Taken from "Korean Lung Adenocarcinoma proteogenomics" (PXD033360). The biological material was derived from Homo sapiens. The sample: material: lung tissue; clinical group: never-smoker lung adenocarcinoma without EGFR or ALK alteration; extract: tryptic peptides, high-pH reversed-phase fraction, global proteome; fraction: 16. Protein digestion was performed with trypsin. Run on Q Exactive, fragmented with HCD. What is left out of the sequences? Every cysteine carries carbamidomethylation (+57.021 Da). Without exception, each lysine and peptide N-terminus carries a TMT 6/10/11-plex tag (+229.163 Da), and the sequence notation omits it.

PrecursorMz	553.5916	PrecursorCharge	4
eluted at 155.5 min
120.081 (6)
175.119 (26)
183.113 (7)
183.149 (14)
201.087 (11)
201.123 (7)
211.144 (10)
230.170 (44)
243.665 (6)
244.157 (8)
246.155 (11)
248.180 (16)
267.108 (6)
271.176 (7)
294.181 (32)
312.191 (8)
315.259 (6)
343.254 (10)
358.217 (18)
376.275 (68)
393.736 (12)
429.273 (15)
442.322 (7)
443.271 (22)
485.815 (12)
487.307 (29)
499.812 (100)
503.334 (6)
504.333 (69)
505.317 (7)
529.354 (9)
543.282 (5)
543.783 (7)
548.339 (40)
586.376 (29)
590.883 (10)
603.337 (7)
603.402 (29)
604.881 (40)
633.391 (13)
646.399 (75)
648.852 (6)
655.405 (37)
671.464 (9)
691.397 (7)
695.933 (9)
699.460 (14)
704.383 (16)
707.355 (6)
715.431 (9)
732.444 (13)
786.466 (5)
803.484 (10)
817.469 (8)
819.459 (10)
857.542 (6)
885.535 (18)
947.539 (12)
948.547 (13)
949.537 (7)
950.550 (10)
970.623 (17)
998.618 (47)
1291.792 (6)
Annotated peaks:
* 376.28 = y1
* 504.33 = y2
* 603.40 = y3
* 732.44 = y4
* 803.48 = y5
* 343.25 = b1
* 715.43 = b4
* 358.22 = b4++
* 786.47 = b5
* 393.74 = b5++
* 885.54 = b6
* 443.27 = b6++
* 998.62 = b7
* 499.81 = b7++
* 548.34 = b8++
* 604.88 = b9++
* 655.41 = b10++
* 487.31 = y2-NH3
* 244.16 = y2-NH3++
* 586.38 = y3-NH3
* 1291.79 = b10-H2O
* 646.40 = b10-H2O++
* 695.93 = b11-H2O++
* 315.26 = a1
* 857.54 = a6
* 970.62 = a7
* 183.11 = int TV-H2O
* 183.15 = int LP-CO
* 201.09 = int AE
* 201.12 = int TV
* 211.14 = int LP
* 294.18 = int PLT-H2O
* 312.19 = int PLT
* 230.17 = cleaved tag
Best candidate: LRTDAVLPLTVAEVQK
Estimated probability: 99%
Calculated monoisotopic mass: 2210.3404 Da | Precursor error: -1.4 ppm | Share of listed intensity explained: 75% | Bond coverage: 13 of 15 | Source protein: Mesothelin (MSLN, Q13421) | Taxon: Homo sapiens | Order not shown by the fragments: R2-D4